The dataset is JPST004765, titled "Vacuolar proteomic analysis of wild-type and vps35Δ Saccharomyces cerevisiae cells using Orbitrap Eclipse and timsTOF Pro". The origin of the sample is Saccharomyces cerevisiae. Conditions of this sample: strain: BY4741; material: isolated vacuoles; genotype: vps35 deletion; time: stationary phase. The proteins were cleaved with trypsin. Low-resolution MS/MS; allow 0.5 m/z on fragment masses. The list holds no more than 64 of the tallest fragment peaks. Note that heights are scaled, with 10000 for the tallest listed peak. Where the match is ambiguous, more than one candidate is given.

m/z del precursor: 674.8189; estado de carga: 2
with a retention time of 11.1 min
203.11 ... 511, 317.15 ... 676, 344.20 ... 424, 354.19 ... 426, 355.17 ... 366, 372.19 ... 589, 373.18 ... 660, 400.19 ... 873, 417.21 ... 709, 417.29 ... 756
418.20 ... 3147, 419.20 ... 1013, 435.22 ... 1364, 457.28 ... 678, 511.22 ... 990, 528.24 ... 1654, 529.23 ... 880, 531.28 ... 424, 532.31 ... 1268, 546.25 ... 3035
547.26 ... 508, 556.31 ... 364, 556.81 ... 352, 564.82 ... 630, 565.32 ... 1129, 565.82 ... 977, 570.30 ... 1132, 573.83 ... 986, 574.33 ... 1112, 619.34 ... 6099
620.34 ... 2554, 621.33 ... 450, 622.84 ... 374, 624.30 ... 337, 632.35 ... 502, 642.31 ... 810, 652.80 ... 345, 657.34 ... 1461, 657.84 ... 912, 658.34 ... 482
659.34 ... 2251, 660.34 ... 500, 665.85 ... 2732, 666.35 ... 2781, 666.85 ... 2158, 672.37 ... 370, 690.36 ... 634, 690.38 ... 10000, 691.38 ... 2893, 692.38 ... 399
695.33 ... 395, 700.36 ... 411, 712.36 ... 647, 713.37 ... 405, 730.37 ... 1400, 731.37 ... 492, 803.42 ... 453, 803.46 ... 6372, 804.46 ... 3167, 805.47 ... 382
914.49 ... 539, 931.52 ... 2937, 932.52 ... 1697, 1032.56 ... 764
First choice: SDNTQLASDELR
Estimated probability: 0.99
Other contenders: n/a
Modifications: none; Theoretical neutral mass: 1347.6266 Da; Matched intensity: 67%; Bond coverage: 8 of 11; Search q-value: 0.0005; From protein: Syntaxin PEP12 (PEP12, P32854); Species: Saccharomyces cerevisiae; Measured neutral mass: 1347.623 Da
Annotated peaks: [(417.29, "y3"), (532.31, "y4"), (619.34, "y5"), (690.38, "y6"), (803.46, "y7"), (931.52, "y8"), (1032.56, "y9"), (573.83, "y10^2"), (203.11, "b2"), (317.15, "b3"), (418.20, "b4"), (546.25, "b5"), (659.34, "b6"), (730.37, "b7"), (672.37, "y6-H2O"), (400.19, "b4-H2O"), (528.24, "b5-H2O"), (642.31, "b6-NH3"), (712.36, "b7-H2O"), (665.85, "precursor-H2O^2"), (419.20, "b4+i"), (547.26, "b5+i"), (620.34, "y5+i"), (660.34, "b6+i"), (691.38, "y6+i"), (731.37, "b7+i"), (804.46, "y7+i")]